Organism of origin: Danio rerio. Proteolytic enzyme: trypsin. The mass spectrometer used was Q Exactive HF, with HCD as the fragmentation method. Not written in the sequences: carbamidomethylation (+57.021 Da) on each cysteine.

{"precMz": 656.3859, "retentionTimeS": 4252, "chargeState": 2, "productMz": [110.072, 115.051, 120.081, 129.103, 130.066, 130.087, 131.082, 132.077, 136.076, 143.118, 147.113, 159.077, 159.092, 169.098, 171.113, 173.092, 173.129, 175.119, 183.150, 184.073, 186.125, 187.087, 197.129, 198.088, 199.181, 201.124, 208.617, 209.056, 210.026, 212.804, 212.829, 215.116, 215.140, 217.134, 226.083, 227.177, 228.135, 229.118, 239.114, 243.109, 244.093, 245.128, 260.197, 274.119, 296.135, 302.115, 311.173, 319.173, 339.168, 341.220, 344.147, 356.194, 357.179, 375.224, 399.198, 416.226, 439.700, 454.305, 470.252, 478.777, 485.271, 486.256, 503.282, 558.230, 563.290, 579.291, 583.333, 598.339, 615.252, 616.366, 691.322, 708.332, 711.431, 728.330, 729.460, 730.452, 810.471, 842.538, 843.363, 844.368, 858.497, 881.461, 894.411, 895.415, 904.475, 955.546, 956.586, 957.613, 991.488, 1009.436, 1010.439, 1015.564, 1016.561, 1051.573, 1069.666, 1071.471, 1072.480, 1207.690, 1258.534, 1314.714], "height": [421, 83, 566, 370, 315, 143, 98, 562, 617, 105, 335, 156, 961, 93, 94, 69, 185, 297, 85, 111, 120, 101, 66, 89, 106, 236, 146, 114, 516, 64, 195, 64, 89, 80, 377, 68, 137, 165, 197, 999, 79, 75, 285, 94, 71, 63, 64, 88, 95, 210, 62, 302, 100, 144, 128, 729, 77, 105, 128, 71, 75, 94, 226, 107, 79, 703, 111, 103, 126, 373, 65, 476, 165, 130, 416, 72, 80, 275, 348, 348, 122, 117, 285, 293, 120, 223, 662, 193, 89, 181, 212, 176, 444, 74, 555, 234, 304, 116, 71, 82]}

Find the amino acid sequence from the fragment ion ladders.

Precursor (2+) at m/z 656.3859: neutral mass 1310.757 Da.

y series, C-terminal end first, starting from the mass of water plus a proton (19.018):
y1 147.113: +128.095 = K
y2 260.197: +113.084 = L/I
y3 375.224: +115.027 = D
y4 503.282: +128.058 = Q
y5 616.366: +113.084 = L/I
y6 729.460: +113.094 = L/I
y7 842.538: +113.078 = L/I
y8 956.586: +114.048 = N
y9 1069.666: +113.080 = L/I
MH+ - last y ion: 242.10 = a gap (could be N + Q, in either order)

Take a proton (1.007) as the start and read the b series from the N-terminus:
b2 243.109: +242.102 = a gap (could be N + Q, in either order)
b3 356.194: +113.085 = L/I

Partial sequence: <242.102>LNLLLQDLK. Mass does not tell L from I, so L stands for either.

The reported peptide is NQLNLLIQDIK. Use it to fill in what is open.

NQ accounts for the 242.102 gap (calc. 242.102).
Total: 1310.756 Da calculated, 1310.757 Da from the precursor.

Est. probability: 0.99
What each peak is: y1-H2O = 129.103, y1-NH3 = 130.087, y1 = 147.113, a2 = 215.116, b2-NH3 = 226.083, b2 = 243.109, y2 = 260.197, b3-NH3 = 339.168, internal LNL = 341.220, b3 = 356.194, internal IQD = 357.179, y3 = 375.224, internal LNLL = 454.305, y4-H2O = 485.271, y4-NH3 = 486.256, y4 = 503.282, y5 = 616.366, y6 = 729.460, y7 = 842.538, y8 = 956.586, y9 = 1069.666
Probably mixed in: THGFDGLDLDWEYPGSR [z=3] - y1 = 175.119, b2 = 239.114, b3 = 296.135, y3 = 319.173, y4 = 416.226, b5 = 558.230, y5 = 579.291, b6 = 615.252, y6 = 708.332, b8 = 843.363, y7 = 894.411, y8 = 1009.436, b10 = 1071.471